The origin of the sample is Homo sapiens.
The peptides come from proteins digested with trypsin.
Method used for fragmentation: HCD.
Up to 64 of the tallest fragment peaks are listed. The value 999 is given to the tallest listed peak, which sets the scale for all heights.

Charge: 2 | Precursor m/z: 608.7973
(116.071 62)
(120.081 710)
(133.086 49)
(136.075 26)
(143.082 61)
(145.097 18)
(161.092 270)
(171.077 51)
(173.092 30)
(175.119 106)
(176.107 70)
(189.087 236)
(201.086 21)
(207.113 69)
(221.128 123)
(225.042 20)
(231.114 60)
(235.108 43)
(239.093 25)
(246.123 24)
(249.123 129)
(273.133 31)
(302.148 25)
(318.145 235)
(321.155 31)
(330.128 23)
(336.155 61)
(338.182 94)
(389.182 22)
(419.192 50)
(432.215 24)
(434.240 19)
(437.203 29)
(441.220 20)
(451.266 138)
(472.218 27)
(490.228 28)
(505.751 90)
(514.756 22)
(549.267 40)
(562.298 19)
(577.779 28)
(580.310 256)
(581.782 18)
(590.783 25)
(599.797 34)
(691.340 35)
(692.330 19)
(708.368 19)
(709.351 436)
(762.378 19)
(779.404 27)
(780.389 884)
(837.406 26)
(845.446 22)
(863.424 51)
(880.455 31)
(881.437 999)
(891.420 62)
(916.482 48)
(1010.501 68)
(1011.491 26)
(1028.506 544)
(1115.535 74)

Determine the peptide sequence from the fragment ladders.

Precursor at m/z 608.7973 and 2+, hence neutral mass 1215.580 Da.

For the y series, read from the C-terminus and start from water plus a proton (19.018):
y1 175.119: +156.101 = R
y2 338.182: +163.063 = Y
y3 451.266: +113.084 = L/I
y4 580.310: +129.044 = tentatively E
y5 709.351: +129.041 = E
y6 780.389: +71.038 = A
y7 881.437: +101.048 = T
y8 1028.506: +147.069 = F
y9 1115.535: +87.029 = S
Remaining mass between the last y ion and MH+: 101.05 = T

b series read N-terminus first; origin at a proton (1.007):
b2 189.087: +188.080 = a gap consistent with G + M, or S + T
b3 336.155: +147.068 = F
b4 437.203: +101.048 = T

What the steps support is TSFTAE[gap 129.044]LYR; they leave the rest open. Each L may be isoleucine.

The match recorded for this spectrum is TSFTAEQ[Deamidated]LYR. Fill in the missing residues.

Q[Deamidated] weighs 129.043, for the gap of 129.044.
Peptide mass: 1215.577 Da (calculated).

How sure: confident
What each peak is:
175.119,y1
338.182,y2
451.266,y3
580.310,y4
709.351,y5
780.389,y6
881.437,y7
441.220,y7(2+)
1028.506,y8
514.756,y8(2+)
1115.535,y9
189.087,b2
336.155,b3
437.203,b4
321.155,y2-NH3
434.240,y3-NH3
562.298,y4-H2O
691.340,y5-H2O
692.330,y5-NH3
762.378,y6-H2O
863.424,y7-H2O
432.215,y7-H2O(2+)
1010.501,y8-H2O
505.751,y8-H2O(2+)
549.267,y9-H2O(2+)
171.077,b2-H2O
318.145,b3-H2O
419.192,b4-H2O
490.228,b5-H2O
161.092,a2
145.097,internal-TA-CO
173.092,internal-TA
201.086,internal-AE
207.113,internal-SF-CO
221.128,internal-FT-CO
231.114,internal-FT-H2O
235.108,internal-SF
249.123,internal-FT
330.128,internal-AEQ[Deamidated]
120.081,F immonium
136.075,Y immonium